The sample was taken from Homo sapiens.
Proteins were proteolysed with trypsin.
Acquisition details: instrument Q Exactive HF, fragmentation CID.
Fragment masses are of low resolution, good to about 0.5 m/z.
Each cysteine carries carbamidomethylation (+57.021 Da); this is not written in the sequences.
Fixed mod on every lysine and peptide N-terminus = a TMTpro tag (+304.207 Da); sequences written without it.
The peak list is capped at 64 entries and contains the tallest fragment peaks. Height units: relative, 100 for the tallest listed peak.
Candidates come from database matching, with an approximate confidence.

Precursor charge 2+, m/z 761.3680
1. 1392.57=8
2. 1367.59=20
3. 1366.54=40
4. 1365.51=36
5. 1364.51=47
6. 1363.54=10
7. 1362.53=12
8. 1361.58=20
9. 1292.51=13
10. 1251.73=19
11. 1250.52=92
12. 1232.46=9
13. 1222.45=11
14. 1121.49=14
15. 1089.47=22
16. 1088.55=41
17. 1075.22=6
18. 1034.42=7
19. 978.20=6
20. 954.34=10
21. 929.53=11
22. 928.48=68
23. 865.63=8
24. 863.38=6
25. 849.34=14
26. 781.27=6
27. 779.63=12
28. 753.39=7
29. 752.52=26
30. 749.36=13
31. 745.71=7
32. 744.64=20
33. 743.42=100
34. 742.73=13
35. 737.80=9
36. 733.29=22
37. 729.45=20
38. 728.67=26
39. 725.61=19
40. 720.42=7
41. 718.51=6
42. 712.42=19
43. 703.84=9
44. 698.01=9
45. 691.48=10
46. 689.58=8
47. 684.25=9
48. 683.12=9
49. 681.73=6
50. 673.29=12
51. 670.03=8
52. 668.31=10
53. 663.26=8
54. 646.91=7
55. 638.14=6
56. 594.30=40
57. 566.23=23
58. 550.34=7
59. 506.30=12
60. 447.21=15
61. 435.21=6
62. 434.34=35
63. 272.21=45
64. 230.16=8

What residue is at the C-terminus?
R (arginine).

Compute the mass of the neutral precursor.
1520.721 Da, found by subtracting 1.00728 from the m/z and multiplying the difference by 2.

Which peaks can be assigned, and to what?
y2 at 272.21, b1 at 434.34, b1+i at 435.21, a2 at 566.23, b2 at 594.30, a3 at 663.26, y6 or b3-H2O at 673.29, b3 at 691.48, p-H2O(2+) at 752.52, b5 at 849.34, y9 at 928.48, y9+i at 929.53, b7 at 1034.42, y10 at 1088.55, y10+i at 1089.47, b8 at 1121.49, b9-H2O at 1232.46, b9 at 1250.52

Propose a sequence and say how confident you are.
ECPASGQSEPR
Confidence in the match: 99%

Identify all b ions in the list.
b1, b2, b3, b5, b7, b8 and b9.

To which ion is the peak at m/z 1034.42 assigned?
Peak m/z 1034.42 -> b7: the first 7 residues (ECPASGQ), charge 1+.